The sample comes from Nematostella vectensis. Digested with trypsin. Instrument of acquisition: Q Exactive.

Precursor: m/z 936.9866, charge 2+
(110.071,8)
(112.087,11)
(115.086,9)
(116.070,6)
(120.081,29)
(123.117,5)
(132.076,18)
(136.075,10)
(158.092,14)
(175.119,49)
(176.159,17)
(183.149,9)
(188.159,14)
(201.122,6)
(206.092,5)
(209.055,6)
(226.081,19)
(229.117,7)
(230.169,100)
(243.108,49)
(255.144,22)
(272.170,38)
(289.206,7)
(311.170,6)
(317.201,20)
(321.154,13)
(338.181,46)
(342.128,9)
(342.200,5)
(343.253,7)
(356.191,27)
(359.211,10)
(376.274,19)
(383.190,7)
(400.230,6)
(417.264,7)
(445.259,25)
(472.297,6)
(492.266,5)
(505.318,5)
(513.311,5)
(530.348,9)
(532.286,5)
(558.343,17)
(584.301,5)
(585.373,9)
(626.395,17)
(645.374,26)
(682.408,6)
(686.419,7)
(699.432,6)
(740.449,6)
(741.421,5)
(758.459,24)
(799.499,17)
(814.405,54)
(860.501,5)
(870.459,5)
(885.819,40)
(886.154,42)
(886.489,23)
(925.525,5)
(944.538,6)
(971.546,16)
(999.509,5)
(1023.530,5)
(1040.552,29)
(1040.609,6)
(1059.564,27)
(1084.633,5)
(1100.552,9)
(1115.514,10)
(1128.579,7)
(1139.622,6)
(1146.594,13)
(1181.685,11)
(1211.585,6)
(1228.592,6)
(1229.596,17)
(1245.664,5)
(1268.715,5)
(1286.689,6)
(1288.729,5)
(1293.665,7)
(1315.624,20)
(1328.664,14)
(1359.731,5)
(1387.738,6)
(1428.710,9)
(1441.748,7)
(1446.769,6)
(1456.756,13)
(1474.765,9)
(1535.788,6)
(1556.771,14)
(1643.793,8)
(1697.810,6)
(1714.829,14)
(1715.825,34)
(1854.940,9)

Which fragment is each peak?
mz,ion
230.169,whole tag
814.405,y6
175.119,y1
338.181,y2
120.081,immonium F
1059.564,b7
645.374,b4
445.259,b2
758.459,b5
1315.624,y10
317.201,b1
558.343,b3
1556.771,y12
158.092,y1-NH3
1146.594,b8
321.154,y2-NH3
112.087,immonium R-NH3
1115.514,y8
136.075,immonium Y
530.348,a3
1428.710,y11
417.264,a2
289.206,a1
1128.579,b8-H2O
1293.665,b9
1228.592,y9
740.449,b5-H2O
1535.788,b11
944.538,b6

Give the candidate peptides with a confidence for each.
[TMT6plex]-SQLSLWDSFLEYR - confident, 99%

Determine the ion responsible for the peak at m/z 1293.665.
The signal at m/z 1293.665 corresponds to b9, namely the first 9 residues (SQLSLWDSF), charge 1+.

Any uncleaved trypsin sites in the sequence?
Missed sites: 0.